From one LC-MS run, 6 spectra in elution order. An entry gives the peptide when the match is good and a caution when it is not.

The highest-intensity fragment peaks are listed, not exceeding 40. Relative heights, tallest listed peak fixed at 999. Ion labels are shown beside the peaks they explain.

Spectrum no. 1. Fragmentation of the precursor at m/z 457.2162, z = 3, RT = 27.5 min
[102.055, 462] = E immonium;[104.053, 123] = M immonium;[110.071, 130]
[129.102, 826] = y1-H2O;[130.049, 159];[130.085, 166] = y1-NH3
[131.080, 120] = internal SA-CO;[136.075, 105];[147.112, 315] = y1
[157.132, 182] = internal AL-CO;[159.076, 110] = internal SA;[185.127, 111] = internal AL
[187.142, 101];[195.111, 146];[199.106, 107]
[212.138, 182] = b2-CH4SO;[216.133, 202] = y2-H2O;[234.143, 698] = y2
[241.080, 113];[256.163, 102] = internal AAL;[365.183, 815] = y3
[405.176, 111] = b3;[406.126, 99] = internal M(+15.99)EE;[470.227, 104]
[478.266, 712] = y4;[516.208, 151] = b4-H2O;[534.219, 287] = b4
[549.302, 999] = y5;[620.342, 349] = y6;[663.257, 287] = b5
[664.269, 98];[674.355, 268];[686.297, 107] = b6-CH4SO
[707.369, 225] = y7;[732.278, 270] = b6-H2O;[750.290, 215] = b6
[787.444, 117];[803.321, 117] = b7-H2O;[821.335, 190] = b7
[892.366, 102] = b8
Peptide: KM(+15.99)EEESAALMSK (0.99)
Mods: oxidation on M2 | Calculated mass: 1368.6265 Da

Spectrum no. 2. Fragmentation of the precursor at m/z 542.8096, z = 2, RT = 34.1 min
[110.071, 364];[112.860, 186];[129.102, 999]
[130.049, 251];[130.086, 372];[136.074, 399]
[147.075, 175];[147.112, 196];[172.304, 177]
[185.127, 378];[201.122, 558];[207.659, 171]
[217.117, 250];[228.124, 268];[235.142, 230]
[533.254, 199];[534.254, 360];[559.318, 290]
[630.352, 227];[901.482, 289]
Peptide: no reliable match

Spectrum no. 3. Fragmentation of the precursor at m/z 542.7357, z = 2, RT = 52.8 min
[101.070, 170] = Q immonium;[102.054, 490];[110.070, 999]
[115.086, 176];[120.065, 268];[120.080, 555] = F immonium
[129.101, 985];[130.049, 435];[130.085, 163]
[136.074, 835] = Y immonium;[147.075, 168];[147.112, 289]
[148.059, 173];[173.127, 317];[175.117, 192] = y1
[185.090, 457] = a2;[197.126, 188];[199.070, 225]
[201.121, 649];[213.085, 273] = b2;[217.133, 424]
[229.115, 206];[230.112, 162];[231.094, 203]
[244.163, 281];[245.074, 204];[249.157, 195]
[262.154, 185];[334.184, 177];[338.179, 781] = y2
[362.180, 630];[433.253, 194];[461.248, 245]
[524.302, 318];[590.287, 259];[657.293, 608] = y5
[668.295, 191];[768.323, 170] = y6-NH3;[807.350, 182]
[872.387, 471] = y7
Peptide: DPSQGFDYR (0.60)

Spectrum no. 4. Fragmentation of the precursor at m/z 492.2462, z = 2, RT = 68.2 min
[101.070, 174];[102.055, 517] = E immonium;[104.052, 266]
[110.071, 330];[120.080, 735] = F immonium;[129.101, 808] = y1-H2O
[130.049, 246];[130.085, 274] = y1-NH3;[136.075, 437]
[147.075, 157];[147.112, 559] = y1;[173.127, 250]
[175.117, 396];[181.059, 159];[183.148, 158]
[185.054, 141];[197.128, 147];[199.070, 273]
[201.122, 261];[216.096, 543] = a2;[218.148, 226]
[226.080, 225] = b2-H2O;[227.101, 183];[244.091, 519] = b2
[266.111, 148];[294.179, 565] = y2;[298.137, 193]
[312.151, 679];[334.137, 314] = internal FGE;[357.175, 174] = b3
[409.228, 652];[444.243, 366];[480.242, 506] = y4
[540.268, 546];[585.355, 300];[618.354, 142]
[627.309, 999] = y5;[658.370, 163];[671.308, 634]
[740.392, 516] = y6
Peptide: NEIFGEFK (0.90)
Mods: none | Calculated mass: 982.4760 Da

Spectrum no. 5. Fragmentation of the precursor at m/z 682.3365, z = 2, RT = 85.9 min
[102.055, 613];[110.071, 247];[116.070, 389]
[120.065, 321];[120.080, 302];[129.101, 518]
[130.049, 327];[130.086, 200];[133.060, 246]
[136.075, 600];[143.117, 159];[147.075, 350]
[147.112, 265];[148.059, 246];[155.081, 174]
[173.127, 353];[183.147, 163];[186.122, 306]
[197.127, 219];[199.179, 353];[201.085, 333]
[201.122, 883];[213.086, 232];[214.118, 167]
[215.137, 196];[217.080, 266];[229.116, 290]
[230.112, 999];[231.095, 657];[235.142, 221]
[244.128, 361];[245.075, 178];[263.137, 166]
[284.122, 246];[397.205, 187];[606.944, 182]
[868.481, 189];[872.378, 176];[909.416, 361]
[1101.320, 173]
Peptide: no reliable match

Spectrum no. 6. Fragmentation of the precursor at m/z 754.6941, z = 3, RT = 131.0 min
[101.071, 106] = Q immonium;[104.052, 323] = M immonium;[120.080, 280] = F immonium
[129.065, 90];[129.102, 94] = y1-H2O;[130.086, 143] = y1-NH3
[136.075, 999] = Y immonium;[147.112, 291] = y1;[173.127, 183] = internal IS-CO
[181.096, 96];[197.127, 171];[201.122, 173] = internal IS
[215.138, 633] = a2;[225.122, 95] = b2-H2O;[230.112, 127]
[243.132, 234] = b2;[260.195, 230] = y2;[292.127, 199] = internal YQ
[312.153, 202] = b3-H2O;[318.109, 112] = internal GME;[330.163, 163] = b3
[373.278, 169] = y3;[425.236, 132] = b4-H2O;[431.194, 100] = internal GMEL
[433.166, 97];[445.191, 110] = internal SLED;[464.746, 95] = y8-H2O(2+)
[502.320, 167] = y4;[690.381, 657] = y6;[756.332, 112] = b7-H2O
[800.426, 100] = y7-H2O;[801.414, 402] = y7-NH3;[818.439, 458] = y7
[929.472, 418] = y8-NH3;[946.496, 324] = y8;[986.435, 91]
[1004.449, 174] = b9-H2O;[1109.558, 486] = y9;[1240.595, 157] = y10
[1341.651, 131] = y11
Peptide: EISLEDSFTMYQQGMELLK (0.99)
Mods: none | Calculated mass: 2261.0596 Da

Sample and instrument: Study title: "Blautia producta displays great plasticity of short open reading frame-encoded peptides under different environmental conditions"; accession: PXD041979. Sample species: Blautia producta ATCC 27340 = DSM 2950. Cells were lysed by freeze-thaw in guanidine buffer. Large proteins were depleted by ACN precipitation with NaCl/TFA (acidic) or TEAB (basic). Samples were trypsin-digested for bottom-up C18 nanoLC-MS/MS (Q Exactive Plus, DDA HCD) or run intact by top-down C4 LC-FAIMS-MS/MS (Orbitrap Fusion Lumos). The protease used was trypsin. The peptide ions were fragmented by HCD.